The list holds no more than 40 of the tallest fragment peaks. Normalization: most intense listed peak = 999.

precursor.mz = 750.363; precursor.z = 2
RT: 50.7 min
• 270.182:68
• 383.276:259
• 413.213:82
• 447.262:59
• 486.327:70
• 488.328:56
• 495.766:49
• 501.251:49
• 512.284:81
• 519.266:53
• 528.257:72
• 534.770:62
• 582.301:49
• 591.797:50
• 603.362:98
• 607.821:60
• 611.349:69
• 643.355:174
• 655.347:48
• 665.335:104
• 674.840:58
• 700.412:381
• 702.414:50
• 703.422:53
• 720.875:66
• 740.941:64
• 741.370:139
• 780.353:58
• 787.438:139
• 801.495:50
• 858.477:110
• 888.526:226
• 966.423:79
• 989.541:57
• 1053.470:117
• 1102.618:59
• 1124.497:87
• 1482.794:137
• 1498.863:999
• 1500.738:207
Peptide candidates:
  VYIASWDEFVDR [90%]
PTMs: none; Backbone bonds with an ion: 5 of 11; Protein match: Signal recognition particle 9 kDa protein (SRP9, Q9SMU7); Position in protein: 2-13; Observed mass: 1498.711 Da; Order not fixed by the main ion series: V1-I3, E8-R12
Interpreted peaks: 741.370 = prec-H2O²⁺; 1053.470 = y8; 665.335 = y5; 1124.497 = y9; 966.423 = y7; 447.262 = b4; 780.353 = y6; 519.266 = y4-NH3

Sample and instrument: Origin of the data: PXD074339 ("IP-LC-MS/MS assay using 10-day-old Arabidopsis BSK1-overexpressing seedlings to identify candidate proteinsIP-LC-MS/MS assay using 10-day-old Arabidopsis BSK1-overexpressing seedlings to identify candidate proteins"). Species: Arabidopsis thaliana. Sample details: material: seedlings; time: 10 days; extract: anti-GFP immunoprecipitation. Digest: trypsin. Run on timsTOF Pro, fragmented with CID.